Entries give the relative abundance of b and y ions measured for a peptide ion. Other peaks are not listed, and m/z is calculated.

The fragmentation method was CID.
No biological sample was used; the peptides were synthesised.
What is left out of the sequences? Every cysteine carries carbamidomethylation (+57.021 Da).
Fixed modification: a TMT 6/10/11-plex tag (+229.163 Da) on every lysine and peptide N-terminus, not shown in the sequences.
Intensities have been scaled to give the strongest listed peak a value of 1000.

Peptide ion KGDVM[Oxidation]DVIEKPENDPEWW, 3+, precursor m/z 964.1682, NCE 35
[380.24, 150] <b3++>
[391.18, 70] <y2+>
[429.78, 20] <b4++>
[503.29, 20] <b5++>
[560.81, 270] <b6++>
[587.43, 20] <b1+>
[610.34, 130] <b7++>
[617.27, 230] <y4+>
[666.88, 140] <b8++>
[715.35, 20] <y9++>
[731.40, 120] <b9++>
[732.30, 100] <y5+>
[759.48, 1000] <b3+>
[779.87, 10] <y10++>
[846.34, 20] <y6+>
[858.54, 20] <b4+>
[910.03, 850] <b10++>
[943.46, 340] <y13++>
[1005.58, 10] <b5+>
[1023.08, 110] <b12++>
[1072.44, 380] <y8+>
[1080.10, 80] <b13++>
[1120.61, 40] <b6+>
[1137.62, 680] <b14++>
[1219.68, 110] <b7+>
[1250.66, 360] <b16++>
[1332.76, 30] <b8+>
[1343.70, 40] <b17++>
[1429.69, 60] <y9+>
[1461.80, 30] <b9+>
[1558.74, 40] <y10+>
[1671.82, 20] <y11+>
[1770.89, 40] <y12+>

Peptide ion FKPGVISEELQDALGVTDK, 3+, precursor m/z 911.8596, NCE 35
[346.21, 20] <y4++>
[374.72, 30] <y5++>
[376.28, 440] <y1+>
[377.24, 110] <b1+>
[416.28, 20] <b3++>
[444.79, 30] <b4++>
[491.30, 120] <y2+>
[494.32, 10] <b5++>
[524.30, 50] <y8++>
[550.87, 80] <b6++>
[588.33, 10] <y9++>
[592.35, 450] <y3+>
[594.38, 100] <b7++>
[658.90, 180] <b8++>
[691.42, 240] <y4+>
[709.39, 70] <y11++>
[723.42, 510] <b9++>
[734.50, 290] <b2+>
[748.44, 900] <y5+>
[773.91, 110] <y12++>
[779.97, 280] <b10++>
[817.43, 110] <y13++>
[844.00, 390] <b11++>
[861.52, 540] <y6+>
[873.97, 170] <y14++>
[888.57, 260] <b4+>
[901.51, 400] <b12++>
[923.50, 50] <y15++>
[932.56, 180] <y7+>
[937.03, 710] <b13++>
[952.01, 110] <y16++>
[987.64, 70] <b5+>
[993.57, 1000] <b14++>
[1000.54, 40] <y17++>
[1022.08, 680] <b15++>
[1047.59, 190] <y8+>
[1071.61, 470] <b16++>
[1100.72, 90] <b6+>
[1122.14, 170] <b17++>
[1175.65, 130] <y9+>
[1179.17, 210] <y18++>
[1187.76, 90] <b7+>
[1288.73, 490] <y10+>
[1316.80, 20] <b8+>
[1417.77, 30] <y11+>
[1445.84, 70] <b9+>
[1558.92, 40] <b10+>
[1633.85, 10] <y13+>
[1802.01, 20] <b12+>

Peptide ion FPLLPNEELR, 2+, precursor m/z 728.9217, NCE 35
[288.20, 90] <y2+>
[377.24, 280] <b1+>
[417.25, 30] <y3+>
[474.29, 10] <b2+>
[587.38, 80] <b3+>
[700.46, 310] <b4+>
[757.38, 180] <y6+>
[870.47, 60] <y7+>
[911.56, 10] <b6+>
[983.55, 30] <y8+>
[1040.60, 60] <b7+>
[1080.60, 1000] <y9+>
[1169.64, 160] <b8+>
[1282.72, 40] <b9+>

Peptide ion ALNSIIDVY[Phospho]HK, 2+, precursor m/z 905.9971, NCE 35
[301.21, 100] <b1+>
[376.28, 850] <y1+>
[414.29, 80] <b2+>
[485.73, 10] <y5++>
[513.33, 240] <y2+>
[528.33, 270] <b3+>
[598.82, 30] <y7++>
[615.37, 230] <b4+>
[642.33, 10] <y8++>
[699.36, 30] <y9++>
[718.36, 30] <b10++>
[728.45, 490] <b5+>
[756.36, 430] <y3+>
[841.53, 580] <b6+>
[855.43, 1000] <y4+>
[956.56, 1000] <b7+>
[970.46, 430] <y5+>
[1055.63, 330] <b8+>
[1083.54, 580] <y6+>
[1196.63, 90] <y7+>
[1283.66, 120] <y8+>
[1298.66, 140] <b9+>
[1397.70, 90] <y9+>
[1435.72, 280] <b10+>
[1510.79, 50] <y10+>

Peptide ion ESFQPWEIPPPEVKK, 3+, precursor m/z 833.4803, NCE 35
[359.21, 10] <b1+>
[376.28, 30] <y1+>
[416.80, 30] <y3++>
[446.24, 10] <b2+>
[529.85, 70] <y5++>
[578.38, 140] <y6++>
[593.31, 40] <b3+>
[626.91, 1000] <y7++>
[683.45, 90] <y8++>
[721.37, 370] <b4+>
[733.53, 20] <y2+>
[747.97, 10] <y9++>
[818.42, 30] <b5+>
[889.53, 50] <y11++>
[961.64, 10] <y4+>
[1004.50, 20] <b6+>
[1058.70, 60] <y5+>
[1062.08, 20] <b14++>
[1133.55, 200] <b7+>
[1155.75, 140] <y6+>
[1246.63, 390] <b8+>
[1252.80, 320] <y7+>

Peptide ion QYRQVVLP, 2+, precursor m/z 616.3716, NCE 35
[229.15, 20] <y2+>
[358.23, 10] <b1+>
[403.23, 20] <b4++>
[452.76, 80] <b5++>
[502.30, 450] <b6++>
[558.84, 1000] <b7++>
[874.51, 20] <y7+>
[904.52, 20] <b5+>
[1003.59, 90] <b6+>
[1116.67, 60] <b7+>

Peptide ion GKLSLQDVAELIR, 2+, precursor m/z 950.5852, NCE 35
[401.29, 110] <y3+>
[530.33, 30] <y4+>
[543.36, 40] <b6++>
[600.87, 200] <b7++>
[601.37, 140] <y5+>
[644.45, 170] <b2+>
[650.41, 130] <b8++>
[685.92, 120] <b9++>
[700.44, 1000] <y6+>
[750.45, 600] <b10++>
[757.53, 110] <b3+>
[807.49, 380] <y12++>
[815.46, 70] <y7+>
[844.57, 90] <b4+>
[863.53, 170] <b12++>
[943.52, 10] <y8+>
[957.65, 40] <b5+>
[1056.60, 60] <y9+>
[1085.71, 60] <b6+>
[1143.64, 140] <y10+>
[1200.74, 900] <b7+>
[1256.72, 100] <y11+>
[1299.80, 80] <b8+>
[1370.84, 60] <b9+>
[1499.88, 130] <b10+>
[1612.97, 60] <b11+>
[1613.98, 60] <y12+>
[1726.05, 140] <b12+>